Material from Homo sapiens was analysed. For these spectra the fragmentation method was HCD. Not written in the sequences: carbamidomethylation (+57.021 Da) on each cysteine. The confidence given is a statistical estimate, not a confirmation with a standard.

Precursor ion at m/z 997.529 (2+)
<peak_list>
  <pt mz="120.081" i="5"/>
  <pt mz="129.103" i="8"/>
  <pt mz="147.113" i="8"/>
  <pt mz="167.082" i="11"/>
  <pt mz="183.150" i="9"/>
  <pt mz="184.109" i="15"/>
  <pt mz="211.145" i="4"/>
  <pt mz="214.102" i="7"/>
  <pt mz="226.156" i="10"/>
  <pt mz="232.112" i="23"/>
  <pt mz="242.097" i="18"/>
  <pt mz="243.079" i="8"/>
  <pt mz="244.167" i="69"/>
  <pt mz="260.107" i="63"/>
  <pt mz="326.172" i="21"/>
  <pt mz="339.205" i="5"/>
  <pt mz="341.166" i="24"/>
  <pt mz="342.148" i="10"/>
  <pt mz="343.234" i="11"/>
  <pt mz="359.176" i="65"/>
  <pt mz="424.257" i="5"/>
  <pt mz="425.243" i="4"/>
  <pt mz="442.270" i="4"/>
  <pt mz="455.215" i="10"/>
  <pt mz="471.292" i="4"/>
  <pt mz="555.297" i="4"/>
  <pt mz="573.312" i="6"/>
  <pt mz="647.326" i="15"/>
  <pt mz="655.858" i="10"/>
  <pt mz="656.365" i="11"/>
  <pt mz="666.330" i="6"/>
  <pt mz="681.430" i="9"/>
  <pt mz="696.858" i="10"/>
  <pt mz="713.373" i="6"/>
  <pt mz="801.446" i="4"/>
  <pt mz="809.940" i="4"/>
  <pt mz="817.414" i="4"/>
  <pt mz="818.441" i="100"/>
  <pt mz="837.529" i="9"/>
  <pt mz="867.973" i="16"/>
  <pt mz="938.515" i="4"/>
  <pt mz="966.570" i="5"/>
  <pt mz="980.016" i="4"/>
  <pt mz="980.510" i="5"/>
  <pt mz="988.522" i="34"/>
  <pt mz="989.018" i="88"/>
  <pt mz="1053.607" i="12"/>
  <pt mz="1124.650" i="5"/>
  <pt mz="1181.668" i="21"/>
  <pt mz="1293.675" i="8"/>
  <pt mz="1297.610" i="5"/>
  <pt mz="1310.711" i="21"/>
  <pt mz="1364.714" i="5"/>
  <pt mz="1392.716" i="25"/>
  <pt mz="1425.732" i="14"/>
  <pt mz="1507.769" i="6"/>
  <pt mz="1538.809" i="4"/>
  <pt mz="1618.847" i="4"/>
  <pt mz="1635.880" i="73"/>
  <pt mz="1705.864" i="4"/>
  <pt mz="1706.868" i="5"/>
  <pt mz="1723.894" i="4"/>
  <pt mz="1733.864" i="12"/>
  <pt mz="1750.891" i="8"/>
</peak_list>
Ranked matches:
  QMVPLDEGASERPLQVPK | confident
PTMs: none; Formula: C86H144N24O28S; Matched intensity: 85%; Stretches of unproven order: Q1-M2, P13-L14
Peak annotations: {"y1": 147.113, "y2": 244.167, "y3": 343.234, "y4": 471.292, "y6": 681.430, "y7": 837.529, "y8": 966.570, "y9": 1053.607, "y10": 1124.650, "y11": 1181.668, "y12": 1310.711, "y12(2+)": 655.858, "y13": 1425.732, "y13(2+)": 713.373, "y14": 1538.809, "y15": 1635.880, "y15(2+)": 818.441, "y16(2+)": 867.973, "b2": 260.107, "b3": 359.176, "b16": 1750.891, "y1-H2O": 129.103, "y2-H2O": 226.156, "y12-NH3": 1293.675, "y15-NH3": 1618.847, "b2-H2O": 242.097, "b2-NH3": 243.079, "b3-H2O": 341.166, "b3-NH3": 342.148, "b6-H2O": 666.330, "b15-H2O(2+)": 817.414, "b16-NH3": 1733.864, "a2": 232.112, "p-H2O(2+)": 988.522, "p-NH3(2+)": 989.018, "int(PL-CO)": 183.150, "int(PL)": 211.145, "int(PLD)": 326.172, "int(PLQ)": 339.205, "int(VPLD)": 425.243, "int(PLDE)": 455.215, "y12(2+) 13C": 656.365}